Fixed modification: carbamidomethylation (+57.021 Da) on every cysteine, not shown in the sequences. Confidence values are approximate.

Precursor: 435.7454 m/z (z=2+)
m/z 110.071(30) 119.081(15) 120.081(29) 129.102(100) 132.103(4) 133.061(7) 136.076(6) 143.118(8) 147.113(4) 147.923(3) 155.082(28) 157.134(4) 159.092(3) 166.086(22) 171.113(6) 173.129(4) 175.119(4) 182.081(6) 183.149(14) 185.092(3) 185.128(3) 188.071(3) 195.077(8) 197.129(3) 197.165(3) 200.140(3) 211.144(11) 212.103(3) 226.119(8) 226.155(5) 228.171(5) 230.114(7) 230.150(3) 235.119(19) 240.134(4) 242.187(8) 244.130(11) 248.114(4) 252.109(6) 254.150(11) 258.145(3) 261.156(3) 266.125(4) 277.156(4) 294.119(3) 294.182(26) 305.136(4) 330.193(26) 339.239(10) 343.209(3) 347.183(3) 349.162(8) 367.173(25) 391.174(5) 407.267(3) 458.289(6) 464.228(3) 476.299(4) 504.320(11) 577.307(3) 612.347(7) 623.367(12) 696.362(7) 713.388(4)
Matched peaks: y1 (166.086) | y2 (294.182) | y3 (407.267) | y4 (504.320) | b2 (230.114) | b3 (367.173) | b4 (464.228) | b5 (577.307) | y2-NH3 (277.156) | b2-H2O (212.103) | b3-H2O (349.162) | PIK internal (339.239) | HPIK internal (476.299) | H immonium (110.071) | F immonium (120.081)
Best hit: TQHPIKF
How sure: 99%
Other possibilities: none close
Formula: C41H63N11O10; Species: Caenorhabditis elegans; Precursor neutral mass: 869.476 Da; Order not fixed by the main ion series: T1-Q2

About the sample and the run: The sample was prepared from Caenorhabditis elegans. Recorded for this sample: strain: syp-4::ha(ie29); gfp::cosa-1(meIs8); genotype: HA-tagged SYP-4, GFP-tagged COSA-1; material: meiotic nuclei from germline; time: young adult (48 hours after L1); medium: peptone-enriched nematode growth medium with E. coli OP50; treatment: bait: anti-HA antibody (SYP-4::HA); extract: anti-HA immunoprecipitation, in-gel digestion. Peptides were produced with chymotrypsin as the protease.